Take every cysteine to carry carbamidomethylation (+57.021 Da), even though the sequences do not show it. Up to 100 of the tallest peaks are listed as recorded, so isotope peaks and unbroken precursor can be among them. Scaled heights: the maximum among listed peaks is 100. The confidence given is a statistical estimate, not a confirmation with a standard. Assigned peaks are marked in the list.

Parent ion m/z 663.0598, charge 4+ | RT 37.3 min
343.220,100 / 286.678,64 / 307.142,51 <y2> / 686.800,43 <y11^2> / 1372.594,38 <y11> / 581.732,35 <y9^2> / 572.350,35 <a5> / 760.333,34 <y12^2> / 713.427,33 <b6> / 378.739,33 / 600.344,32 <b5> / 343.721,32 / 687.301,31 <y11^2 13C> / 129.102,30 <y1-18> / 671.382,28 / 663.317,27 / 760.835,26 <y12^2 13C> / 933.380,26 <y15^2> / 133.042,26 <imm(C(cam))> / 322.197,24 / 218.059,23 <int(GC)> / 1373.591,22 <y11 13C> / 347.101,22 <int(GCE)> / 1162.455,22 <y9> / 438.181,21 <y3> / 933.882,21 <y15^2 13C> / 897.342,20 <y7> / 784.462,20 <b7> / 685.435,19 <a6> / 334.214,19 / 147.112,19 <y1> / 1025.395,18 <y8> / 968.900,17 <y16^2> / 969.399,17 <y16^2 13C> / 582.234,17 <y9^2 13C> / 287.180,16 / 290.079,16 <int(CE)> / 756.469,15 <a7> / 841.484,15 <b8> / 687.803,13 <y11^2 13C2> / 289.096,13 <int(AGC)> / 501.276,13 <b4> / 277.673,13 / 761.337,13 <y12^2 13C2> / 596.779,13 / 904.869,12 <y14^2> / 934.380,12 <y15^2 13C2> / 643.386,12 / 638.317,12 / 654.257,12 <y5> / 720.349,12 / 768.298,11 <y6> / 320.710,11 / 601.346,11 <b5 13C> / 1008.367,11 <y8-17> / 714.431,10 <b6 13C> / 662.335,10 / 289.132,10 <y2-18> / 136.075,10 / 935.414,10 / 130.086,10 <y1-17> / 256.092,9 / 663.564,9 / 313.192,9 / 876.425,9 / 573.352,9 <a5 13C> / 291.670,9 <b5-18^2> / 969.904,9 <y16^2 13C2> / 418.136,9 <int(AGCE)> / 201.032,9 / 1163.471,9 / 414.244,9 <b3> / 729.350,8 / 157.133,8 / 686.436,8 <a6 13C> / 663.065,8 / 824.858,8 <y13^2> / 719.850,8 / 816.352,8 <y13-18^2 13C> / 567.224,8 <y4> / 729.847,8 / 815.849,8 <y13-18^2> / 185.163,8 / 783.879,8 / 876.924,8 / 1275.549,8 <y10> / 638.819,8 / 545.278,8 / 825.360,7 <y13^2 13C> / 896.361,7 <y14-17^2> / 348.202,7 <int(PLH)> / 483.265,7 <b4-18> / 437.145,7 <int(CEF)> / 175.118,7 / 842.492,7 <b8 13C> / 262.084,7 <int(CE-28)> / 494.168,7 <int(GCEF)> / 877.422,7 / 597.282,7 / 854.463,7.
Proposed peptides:
- RKESVLAGCEFPLHQENSEMCK [99%]
Molecular formula: C110H177N33O37S3
Matched intensity: 64%
Organism: Homo sapiens
Neutral mass: 2648.210 Da

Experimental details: Organism(s): Homo sapiens. Recorded for this sample: clinical group: histologically normal; time: fetal; material: liver; extract: basic reversed-phase peptide fractionation; method: basic reversed-phase fractionation, LTQ Orbitrap Elite; fraction: 01. The protein sample was treated with trypsin for digestion. Peptides were fragmented with HCD.